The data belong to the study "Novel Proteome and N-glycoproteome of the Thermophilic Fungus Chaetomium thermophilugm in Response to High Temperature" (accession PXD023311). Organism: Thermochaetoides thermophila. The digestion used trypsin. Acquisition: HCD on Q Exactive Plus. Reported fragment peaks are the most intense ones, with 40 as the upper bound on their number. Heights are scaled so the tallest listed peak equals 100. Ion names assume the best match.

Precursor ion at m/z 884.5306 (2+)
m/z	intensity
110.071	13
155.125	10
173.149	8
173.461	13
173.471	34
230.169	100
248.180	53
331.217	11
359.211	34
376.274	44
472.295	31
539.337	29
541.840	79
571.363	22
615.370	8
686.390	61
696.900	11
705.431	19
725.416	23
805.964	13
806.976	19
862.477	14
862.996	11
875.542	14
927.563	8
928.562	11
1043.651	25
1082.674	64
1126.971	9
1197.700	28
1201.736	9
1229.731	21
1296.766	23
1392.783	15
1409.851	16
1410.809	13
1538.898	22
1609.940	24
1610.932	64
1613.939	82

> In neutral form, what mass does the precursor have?
1767.047 Da; that is (m/z − 1.00728) times 2.

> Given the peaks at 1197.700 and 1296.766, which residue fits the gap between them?
That is a gap of 99.066, so it matches valine (V) (residue mass 99.068).

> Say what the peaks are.
y1 +K[TMT6plex] = 376.274 | y2 +Y = 539.337 | y3 +W = 725.416 | y4 +K[TMT6plex] = 1082.674 | y4 2+ = 541.840 | y5 +D = 1197.700 | y6 +V = 1296.766 | y7 +I = 1409.851 | y7 2+ = 705.431 | b1 +[TMT6plex]-E = 359.211 | b2 +I = 472.295 | b3 +V = 571.363 | b4 +D = 686.390 | b5 +K[TMT6plex] = 1043.651 | b6 +W = 1229.731 | b6 2+ = 615.370 | b7 +Y = 1392.783 | b7 2+ = 696.900 | a1 = 331.217 | a6 = 1201.736 | tag ion = 230.169

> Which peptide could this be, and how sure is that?
[TMT6plex]-EIVDK[TMT6plex]WYK[TMT6plex]
Conf.: secure

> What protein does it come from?
Cystathionine beta-synthase (CTHT_0022050, G0S402, Chaetomium thermophilum), residues 264 to 271.

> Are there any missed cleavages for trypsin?
1 missed, following K5.

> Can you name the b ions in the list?
b1, b2, b3, b4, b5, b6 and b7.